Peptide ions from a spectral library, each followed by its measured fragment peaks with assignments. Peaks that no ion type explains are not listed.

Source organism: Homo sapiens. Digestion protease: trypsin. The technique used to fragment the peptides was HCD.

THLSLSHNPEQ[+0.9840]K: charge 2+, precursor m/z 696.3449
239.114 999 b2
251.149 57 HL internal
258.145 76 y2-H2O
276.157 69 y2
352.199 436 b3
502.250 484 y4
645.821 87 y11^2
687.354 89 prec-H2O^2
753.351 103 y6
840.381 100 y7
890.446 218 b8
953.470 116 y8
1040.502 575 y9
1153.582 751 y10
Probability correct: 90%

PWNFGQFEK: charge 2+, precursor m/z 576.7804
120.082 532 imm(F)
129.103 589 y1-H2O
130.087 353 y1-NH3
147.114 416 y1
159.093 515 imm(W)
186.089 196 GQ internal
234.125 159 NF-CO internal
256.146 999 a2
258.146 341 y2-H2O
262.121 207 NF internal
276.159 130 y2
277.121 144 FE internal
284.141 758 b2
301.133 75 WN internal
333.157 241 FGQ internal
398.185 316 b3
423.227 588 y3
447.203 59 NFGQ internal
533.272 62 y4-H2O
534.265 161 y4-NH3
608.308 529 y5
713.308 54 b6-NH3
852.389 249 y7-NH3
869.421 735 y7
1055.499 416 y8
Probability correct: 99%

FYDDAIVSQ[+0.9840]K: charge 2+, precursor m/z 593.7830
120.081 872 imm(F)
129.102 61 y1-H2O
130.086 28 y1-NH3
136.075 621 imm(Y)
147.113 76 y1
258.145 32 y2-H2O
276.154 25 y2
279.097 33 YD internal
283.143 942 a2
300.156 28 DAI internal
302.097 166 DDA internal
311.138 105 b2
363.186 345 y3
394.121 21 YDD internal
415.181 161 DDAI internal
426.165 59 b3
462.255 227 y4
465.160 68 YDDA internal
541.192 16 b4
575.335 117 y5
646.376 133 y6
761.403 245 y7
858.421 29 y8-H2O
876.427 999 y8
1021.481 25 y9-H2O
1039.493 301 y9
Probability correct: 99%